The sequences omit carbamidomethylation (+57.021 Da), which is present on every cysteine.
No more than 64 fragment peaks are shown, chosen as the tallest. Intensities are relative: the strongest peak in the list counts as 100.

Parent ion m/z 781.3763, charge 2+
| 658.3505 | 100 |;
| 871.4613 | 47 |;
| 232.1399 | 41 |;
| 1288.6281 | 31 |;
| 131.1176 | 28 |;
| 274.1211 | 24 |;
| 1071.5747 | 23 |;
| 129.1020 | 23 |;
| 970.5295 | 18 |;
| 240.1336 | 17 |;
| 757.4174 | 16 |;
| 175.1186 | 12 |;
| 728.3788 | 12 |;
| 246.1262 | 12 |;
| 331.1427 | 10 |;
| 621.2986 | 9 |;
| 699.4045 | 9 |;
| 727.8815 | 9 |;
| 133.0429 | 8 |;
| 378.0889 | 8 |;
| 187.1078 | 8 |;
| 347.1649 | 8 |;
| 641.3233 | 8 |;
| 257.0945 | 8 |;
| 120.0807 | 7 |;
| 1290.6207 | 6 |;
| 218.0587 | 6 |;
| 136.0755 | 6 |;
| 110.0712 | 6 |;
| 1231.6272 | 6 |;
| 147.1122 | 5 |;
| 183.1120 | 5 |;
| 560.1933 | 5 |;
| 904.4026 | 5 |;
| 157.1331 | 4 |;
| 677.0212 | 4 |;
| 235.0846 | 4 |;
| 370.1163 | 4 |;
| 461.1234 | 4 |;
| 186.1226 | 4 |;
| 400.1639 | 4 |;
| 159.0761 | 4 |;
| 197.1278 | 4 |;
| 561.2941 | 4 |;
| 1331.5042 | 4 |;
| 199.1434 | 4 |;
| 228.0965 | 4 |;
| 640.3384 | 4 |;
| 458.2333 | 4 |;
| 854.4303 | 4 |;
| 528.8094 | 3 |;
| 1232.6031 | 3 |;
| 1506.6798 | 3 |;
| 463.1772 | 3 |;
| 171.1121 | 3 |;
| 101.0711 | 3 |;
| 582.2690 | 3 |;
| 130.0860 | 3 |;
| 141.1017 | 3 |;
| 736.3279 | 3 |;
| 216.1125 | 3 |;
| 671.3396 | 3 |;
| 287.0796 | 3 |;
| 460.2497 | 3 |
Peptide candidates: {"LCGCTVNVPTLDGR": 0.99}
Modifications: only the fixed ones | Calculated monoisotopic mass: 1560.7388 Da | Explained intensity: 61% | Precursor neutral mass: 1560.738 Da | Stretches of unproven order: L1-C2
Assigned peaks:
133.0429: C(cam) immonium
175.1186: y1
197.1278: internal-VP
218.0587: internal-CG
232.1399: y2
246.1262: a2
274.1211: b2
331.1427: b3
347.1649: y3
378.0889: internal-CGC
460.2497: y4
561.2941: y5
640.3384: y6-H2O
641.3233: y6-NH3
658.3505: y6
757.4174: y7
854.4303: y8-NH3
871.4613: y8
904.4026: b8
970.5295: y9
1071.5747: y10
1288.6281: y12

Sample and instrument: The sample originates from Homo sapiens. Sample conditions: run type: fraction series; strain: HCCLM3; material: cells; health: hepatocellular carcinoma; method: Q Exactive, data-dependent LC-MS/MS. The fragmentation method was HCD.